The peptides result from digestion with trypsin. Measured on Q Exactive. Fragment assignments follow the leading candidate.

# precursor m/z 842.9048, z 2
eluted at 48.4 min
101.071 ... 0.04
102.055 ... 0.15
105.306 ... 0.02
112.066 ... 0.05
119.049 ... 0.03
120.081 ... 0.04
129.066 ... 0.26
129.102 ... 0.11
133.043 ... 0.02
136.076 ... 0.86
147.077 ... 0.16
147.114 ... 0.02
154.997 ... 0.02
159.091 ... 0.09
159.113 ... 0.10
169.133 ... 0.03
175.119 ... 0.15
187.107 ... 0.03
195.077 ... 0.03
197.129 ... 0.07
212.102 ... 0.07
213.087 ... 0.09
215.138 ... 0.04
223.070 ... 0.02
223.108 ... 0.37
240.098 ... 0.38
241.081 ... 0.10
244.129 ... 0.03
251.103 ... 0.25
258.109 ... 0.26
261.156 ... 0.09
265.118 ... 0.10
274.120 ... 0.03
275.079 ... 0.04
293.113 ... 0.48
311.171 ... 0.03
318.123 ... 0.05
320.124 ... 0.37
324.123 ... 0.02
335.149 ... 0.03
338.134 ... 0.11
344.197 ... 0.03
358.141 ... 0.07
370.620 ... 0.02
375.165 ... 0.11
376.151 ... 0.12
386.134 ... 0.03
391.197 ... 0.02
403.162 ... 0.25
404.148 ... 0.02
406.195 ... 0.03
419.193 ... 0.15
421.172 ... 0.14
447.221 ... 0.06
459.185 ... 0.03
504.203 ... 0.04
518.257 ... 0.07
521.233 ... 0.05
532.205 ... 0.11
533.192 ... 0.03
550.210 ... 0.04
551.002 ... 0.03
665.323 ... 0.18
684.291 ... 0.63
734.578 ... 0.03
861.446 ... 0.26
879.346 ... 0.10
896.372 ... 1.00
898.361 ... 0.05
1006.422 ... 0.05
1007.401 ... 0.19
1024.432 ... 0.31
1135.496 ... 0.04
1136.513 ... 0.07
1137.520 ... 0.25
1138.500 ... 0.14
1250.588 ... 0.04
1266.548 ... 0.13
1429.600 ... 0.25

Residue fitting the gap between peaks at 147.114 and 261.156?
Observed 114.042, residue mass 114.043, matched to asparagine (N).

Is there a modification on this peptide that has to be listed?
Yes, as follows: carbamidomethylation on C6.

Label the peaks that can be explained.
{"147.114": "y1 +K", "261.156": "y2 +N", "447.221": "y4 +GE", "518.257": "y5 +A", "665.323": "y6 +F", "861.446": "y8 +PV", "251.103": "b2 +SY", "338.134": "b3 +S", "129.102": "y1-H2O", "244.129": "y2-NH3", "320.124": "b3-H2O", "419.193": "b4-H2O", "223.108": "a2", "311.171": "internal NPV", "344.197": "internal PVF", "102.055": "E immonium", "120.081": "F immonium", "133.043": "C(cam) immonium", "136.076": "Y immonium"}

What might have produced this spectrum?
SYSVIC[+57.0215]NPVFAGENK
Reliability: 99%
Probably co-isolated: EQYEIQPDYWC[+57.0215]R (2+), giving y1 175.119, b2 258.109, y2 335.149, b3 421.172, b4 550.210, y4 684.291, y6 896.372, y7 1024.432, y8 1137.520